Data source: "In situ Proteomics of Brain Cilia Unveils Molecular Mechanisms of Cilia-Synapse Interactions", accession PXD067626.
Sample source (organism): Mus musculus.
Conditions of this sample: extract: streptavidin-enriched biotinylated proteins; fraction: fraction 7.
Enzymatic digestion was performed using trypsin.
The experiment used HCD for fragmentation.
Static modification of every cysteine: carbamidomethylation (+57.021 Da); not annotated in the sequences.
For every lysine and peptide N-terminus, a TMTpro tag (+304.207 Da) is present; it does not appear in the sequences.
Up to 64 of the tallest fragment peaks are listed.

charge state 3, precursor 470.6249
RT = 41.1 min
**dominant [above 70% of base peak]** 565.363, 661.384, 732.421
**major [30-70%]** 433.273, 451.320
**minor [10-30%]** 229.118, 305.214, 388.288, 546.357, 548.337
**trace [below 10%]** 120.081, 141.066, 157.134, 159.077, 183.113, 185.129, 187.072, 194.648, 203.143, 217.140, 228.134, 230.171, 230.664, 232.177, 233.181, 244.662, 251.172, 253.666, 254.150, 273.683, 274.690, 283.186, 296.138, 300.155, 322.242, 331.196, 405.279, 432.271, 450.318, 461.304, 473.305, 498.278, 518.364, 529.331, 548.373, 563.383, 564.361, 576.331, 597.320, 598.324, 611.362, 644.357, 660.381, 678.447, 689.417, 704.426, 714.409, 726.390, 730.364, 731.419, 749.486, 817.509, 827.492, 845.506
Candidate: QLDALNK [50%] / QLDAINK [50%]
Precursor neutral mass: 1408.853 Da
Annotation, assuming the first: AL-28 internal (157.13) | DA-28 internal (159.08) | AL internal (185.13) | DA internal (187.07) | LN internal (228.13) | LD internal (229.12) | y2^2 (283.19) | LDA internal (300.16) | tag ion (305.21) | a1 (405.28) | b1 (433.27) | y1 (451.32) | a2 (518.36) | b2-17 (529.33) | b2 (546.36) | y2-17 (548.34) | y2 (565.36) | b3-17 (644.36) | b3 (661.38) | y3 (678.45) | a4 (704.43) | b4-18 (714.41) | b4 (732.42) | y4 (749.49) | a5 (817.51) | b5-18 (827.49) | b5 (845.51)